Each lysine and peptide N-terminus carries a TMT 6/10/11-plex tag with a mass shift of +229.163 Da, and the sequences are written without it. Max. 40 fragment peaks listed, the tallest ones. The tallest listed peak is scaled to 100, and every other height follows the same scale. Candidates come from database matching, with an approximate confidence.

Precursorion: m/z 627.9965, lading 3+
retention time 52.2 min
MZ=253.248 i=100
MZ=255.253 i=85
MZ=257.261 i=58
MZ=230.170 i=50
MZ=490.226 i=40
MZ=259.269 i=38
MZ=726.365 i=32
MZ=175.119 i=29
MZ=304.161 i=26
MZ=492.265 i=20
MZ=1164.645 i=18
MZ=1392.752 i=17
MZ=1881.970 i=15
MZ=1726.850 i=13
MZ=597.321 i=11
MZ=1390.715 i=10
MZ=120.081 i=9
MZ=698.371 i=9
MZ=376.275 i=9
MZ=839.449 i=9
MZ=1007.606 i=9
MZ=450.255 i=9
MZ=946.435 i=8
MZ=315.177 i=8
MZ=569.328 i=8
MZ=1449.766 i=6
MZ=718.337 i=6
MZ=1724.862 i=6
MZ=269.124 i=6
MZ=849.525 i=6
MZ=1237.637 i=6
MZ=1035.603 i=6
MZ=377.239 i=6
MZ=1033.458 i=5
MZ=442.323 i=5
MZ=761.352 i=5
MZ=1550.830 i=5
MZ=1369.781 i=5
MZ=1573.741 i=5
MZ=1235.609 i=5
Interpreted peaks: y1 +R (175.119), y2 +E (304.161), y4 +GE (490.226), y6 +LD (718.337), y8 +WE (1033.458), y9 +K (1390.715), b1 +F (377.239), b2 +D (492.265), b3 +K (849.525), b4 +W (1035.603), b5 +E (1164.645), b7 +LD (1392.752), b8 +G (1449.766), a4 (1007.606), p (1881.970), immonium F (120.081), whole tag (230.170)
Potential peptides:
* FDKWELDGEER [secure, 99%]
Modifications: only the fixed ones
Calculated mass: 1880.9674 Da
Mass error: +0.1 ppm
Share of listed intensity explained: 38%
Bonds covered: 9 of 10
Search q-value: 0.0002
Protein's organism: Pisum sativum
Measured neutral mass: 1880.968 Da
Order not fixed by the main ion series: L6-D7

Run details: Sample: Lathyrus oleraceus subsp. oleraceus. The sample: material: seed protein isolate. Peptides were produced with trypsin as the protease. Mass spectrometer: Q Exactive.